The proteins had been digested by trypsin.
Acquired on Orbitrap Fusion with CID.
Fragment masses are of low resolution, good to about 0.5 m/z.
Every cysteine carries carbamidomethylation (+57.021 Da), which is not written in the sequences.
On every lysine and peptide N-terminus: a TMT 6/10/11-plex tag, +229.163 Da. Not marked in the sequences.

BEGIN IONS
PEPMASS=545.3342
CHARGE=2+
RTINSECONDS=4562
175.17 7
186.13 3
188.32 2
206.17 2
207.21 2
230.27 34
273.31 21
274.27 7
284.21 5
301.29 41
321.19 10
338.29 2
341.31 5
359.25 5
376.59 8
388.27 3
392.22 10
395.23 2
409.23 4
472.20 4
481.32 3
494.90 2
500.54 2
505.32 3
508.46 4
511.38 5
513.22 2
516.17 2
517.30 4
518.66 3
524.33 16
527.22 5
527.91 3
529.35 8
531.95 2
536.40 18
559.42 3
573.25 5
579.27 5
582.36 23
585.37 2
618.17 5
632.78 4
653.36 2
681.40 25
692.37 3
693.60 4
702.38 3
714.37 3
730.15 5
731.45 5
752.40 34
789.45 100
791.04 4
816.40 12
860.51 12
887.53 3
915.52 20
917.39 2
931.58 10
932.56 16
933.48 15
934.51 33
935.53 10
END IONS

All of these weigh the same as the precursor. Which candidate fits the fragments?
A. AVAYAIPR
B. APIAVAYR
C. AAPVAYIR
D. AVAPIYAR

APIAVAYR, option B. Ion types: b and y; matched: 5 for A, 14 for B, 6 for C and 7 for D.

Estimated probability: 99%
Fragment matches: y1 = 175.17; a1 = 273.31; b1 = 301.29; y2-NH3 = 321.19; y2 = 338.29; y3-NH3 = 392.22; y7++ = 395.23; y3 = 409.23; b3 = 511.38; parent-H2O++ = 536.40; y5 = 579.27; b4 = 582.36; b5 = 681.40; y6 = 692.37; b6 = 752.40; y7 = 789.45; a7 = 887.53; b7 = 915.52